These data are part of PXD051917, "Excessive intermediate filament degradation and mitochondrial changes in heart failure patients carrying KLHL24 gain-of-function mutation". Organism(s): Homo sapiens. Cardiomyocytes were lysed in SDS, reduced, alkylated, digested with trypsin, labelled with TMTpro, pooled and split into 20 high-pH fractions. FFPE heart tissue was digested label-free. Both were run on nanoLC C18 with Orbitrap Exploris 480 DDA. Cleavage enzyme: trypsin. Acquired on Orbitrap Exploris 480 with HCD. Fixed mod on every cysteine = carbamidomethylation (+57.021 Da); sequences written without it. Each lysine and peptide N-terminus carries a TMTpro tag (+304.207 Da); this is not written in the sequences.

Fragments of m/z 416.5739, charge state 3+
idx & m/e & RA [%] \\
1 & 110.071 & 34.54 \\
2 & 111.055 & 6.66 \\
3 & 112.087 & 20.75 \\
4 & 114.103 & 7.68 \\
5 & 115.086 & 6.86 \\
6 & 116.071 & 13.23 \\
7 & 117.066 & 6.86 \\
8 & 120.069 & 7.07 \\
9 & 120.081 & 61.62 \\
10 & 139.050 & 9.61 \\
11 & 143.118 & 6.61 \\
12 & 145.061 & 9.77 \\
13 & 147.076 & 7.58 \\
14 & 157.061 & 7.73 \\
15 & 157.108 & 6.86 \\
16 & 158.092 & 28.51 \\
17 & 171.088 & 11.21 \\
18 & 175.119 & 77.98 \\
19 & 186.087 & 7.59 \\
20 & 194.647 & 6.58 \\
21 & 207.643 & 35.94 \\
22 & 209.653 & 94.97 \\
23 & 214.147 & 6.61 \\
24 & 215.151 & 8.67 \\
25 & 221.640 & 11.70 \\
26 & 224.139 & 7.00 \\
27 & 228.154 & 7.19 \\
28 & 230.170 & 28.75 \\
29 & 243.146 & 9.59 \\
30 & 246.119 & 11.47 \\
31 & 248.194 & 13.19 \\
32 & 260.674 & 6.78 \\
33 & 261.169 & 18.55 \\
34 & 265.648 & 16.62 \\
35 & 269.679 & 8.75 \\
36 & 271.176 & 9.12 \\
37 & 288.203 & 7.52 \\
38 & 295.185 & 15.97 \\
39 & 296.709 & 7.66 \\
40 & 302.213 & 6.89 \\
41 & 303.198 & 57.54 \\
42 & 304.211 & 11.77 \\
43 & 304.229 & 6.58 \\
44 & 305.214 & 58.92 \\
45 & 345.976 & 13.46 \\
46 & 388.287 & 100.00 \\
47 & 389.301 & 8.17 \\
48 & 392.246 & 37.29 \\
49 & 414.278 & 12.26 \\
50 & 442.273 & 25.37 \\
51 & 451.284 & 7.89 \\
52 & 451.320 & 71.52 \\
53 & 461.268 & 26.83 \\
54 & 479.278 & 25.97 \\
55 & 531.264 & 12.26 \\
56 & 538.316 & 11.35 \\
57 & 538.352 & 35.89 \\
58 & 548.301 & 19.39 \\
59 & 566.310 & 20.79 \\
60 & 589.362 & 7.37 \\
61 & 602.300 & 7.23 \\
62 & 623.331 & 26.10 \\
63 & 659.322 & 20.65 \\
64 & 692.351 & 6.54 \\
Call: SSSGSSK
Certainty: confident
Modifications: only the fixed ones
Chemical formula: C39[13C]14H92N10[15N]4O19
Theoretical neutral mass: 1246.7014 Da
Explained intensity: 29%
Cleavages seen: 6 of 6
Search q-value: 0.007
Measured neutral mass: 1246.700 Da
Ion assignments: 451.32 -> y1; 538.35 -> y2; 269.68 -> y2 2+; 392.25 -> b1; 479.28 -> b2; 566.31 -> b3; 623.33 -> b4; 260.67 -> y2-H2O 2+; 261.17 -> y2-NH3 2+; 461.27 -> b2-H2O; 548.30 -> b3-H2O; 692.35 -> b5-H2O; 451.28 -> a2; 538.32 -> a3; 305.21 -> whole tag